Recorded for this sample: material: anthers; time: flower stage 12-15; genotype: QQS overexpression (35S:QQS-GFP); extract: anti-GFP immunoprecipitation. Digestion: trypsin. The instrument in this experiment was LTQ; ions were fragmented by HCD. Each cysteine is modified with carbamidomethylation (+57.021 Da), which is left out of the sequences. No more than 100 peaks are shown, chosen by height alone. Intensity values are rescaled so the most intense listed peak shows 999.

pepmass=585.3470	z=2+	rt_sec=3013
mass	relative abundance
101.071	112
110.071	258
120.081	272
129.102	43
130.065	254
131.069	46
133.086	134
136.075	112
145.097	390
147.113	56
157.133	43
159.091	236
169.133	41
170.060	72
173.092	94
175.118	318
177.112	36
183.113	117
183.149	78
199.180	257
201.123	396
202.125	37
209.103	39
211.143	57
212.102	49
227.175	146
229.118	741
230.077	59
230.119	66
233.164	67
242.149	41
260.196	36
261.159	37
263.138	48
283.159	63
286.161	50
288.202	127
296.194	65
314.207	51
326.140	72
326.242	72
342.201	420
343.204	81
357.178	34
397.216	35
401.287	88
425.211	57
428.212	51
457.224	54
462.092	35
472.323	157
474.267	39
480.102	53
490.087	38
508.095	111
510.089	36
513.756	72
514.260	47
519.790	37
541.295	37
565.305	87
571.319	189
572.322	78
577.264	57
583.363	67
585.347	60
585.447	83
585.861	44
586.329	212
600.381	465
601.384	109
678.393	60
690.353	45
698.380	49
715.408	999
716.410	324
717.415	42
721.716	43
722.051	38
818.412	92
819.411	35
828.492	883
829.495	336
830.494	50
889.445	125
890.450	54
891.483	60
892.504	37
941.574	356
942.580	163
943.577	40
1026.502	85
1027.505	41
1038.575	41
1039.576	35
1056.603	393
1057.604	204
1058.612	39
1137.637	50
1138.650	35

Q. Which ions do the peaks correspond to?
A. 175.12: y1, 288.20: y2, 401.29: y3, 472.32: y4, 600.38: y5, 715.41: y6, 828.49: y7, 941.57: y8, 1056.60: y9, 229.12: b2, 342.20: b3, 201.12: a2, 314.21: a3, 585.35: prec²⁺, 199.18: internal IL-CO, 227.18: internal IL, 357.18: internal LDQ, 428.21: internal LDQA, 101.07: immonium Q, 202.13: a2 13C, 230.12: b2 13C, 343.20: b3 13C, 601.38: y5 13C, 716.41: y6 13C, 717.42: y6 13C2, 829.50: y7 13C, 830.49: y7 13C2, 942.58: y8 13C, 943.58: y8 13C2, 1057.60: y9 13C, 1058.61: y9 13C2

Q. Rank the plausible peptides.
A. IDILDQALLR, 99%

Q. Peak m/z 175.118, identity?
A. The ion observed at m/z 175.118 is y1. It represents the last residue (R), charge 1+.

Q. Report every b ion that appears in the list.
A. b2 and b3.

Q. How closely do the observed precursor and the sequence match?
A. The theoretical value, m/z 585.3481, yields a relative error of -1.8 ppm.